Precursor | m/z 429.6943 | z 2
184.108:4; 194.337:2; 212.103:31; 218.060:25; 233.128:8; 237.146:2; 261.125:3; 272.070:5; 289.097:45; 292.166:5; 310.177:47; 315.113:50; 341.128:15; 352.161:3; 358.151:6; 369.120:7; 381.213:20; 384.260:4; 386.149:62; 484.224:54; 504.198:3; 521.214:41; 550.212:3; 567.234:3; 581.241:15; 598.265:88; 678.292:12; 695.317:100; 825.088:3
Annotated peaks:
- 310.177: y2
- 381.213: y3
- 484.224: y4
- 598.265: y5
- 695.317: y6
- 261.125: b2
- 292.166: y2-H2O
- 581.241: y5-NH3
- 678.292: y6-NH3
- 233.128: a2
- 184.108: internal PN-CO
- 212.103: internal PN
- 218.060: internal NC
- 289.097: internal NCA
- 315.113: internal PNC
- 386.149: internal PNCA
Proposed sequence: YPNCAYK
Reliability: 0.99
Also possible: n/a
Calculated mass: 857.3742 Da
Mass error: -0.1 ppm
Intensity explained: 86%
Cleavages seen: 5 of 6
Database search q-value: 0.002
Protein's organism: Bos taurus
Stretches of unproven order: Y6-K7

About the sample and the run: Sample: Homo sapiens. Recorded for this sample: strain: SupT1; material: virion RNA interactome capture eluate (oligo(dT) capture of purified viral particles). The digestion used trypsin. Tandem mass spectra were obtained on Q Exactive. Where isotope peaks gave a fragment's charge, it was converted to its singly charged m/z.